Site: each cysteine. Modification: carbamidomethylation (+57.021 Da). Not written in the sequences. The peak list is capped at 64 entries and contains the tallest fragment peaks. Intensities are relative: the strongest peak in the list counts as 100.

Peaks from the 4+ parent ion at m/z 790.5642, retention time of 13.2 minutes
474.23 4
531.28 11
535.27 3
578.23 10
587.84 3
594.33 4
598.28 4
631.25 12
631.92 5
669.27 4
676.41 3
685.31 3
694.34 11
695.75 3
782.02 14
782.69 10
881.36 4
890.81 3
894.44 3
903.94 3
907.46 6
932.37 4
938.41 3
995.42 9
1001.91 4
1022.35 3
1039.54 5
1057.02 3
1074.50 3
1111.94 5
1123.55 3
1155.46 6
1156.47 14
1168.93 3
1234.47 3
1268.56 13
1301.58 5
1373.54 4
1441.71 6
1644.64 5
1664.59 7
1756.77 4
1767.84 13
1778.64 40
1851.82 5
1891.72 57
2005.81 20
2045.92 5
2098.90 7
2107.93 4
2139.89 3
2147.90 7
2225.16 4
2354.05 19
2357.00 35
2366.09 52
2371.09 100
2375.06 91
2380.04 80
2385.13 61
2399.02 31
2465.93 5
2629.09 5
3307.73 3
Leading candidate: KDKEDDGGEDDDANCNLICGDEYGPETK, fairly confident
Mods: only the fixed ones
Molecular formula: C125H191N35O57S2
Monoisotopic mass: 3158.2564 Da
From protein: ATP-dependent RNA helicase A (Dhx9, O70133)
Residues: 596-623
Measured neutral mass: 3158.228 Da
Assigned peaks: {"1891.72": "b17", "1778.64": "b16", "1268.56": "y11", "631.25": "b17+++", "531.28": "y5", "694.34": "y6", "578.23": "y10++", "995.42": "y9", "1664.59": "b15", "1155.46": "y10", "2465.93": "b22", "598.28": "b5-H2O", "938.41": "y8", "695.75": "b13++", "1168.93": "b21++"}

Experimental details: Species of origin: Mus musculus. Conditions of this sample: extract: BONCAT-labelled protein enrichment (DBCO beads). Proteins were cut into peptides with trypsin. Instrument | timsTOF Pro.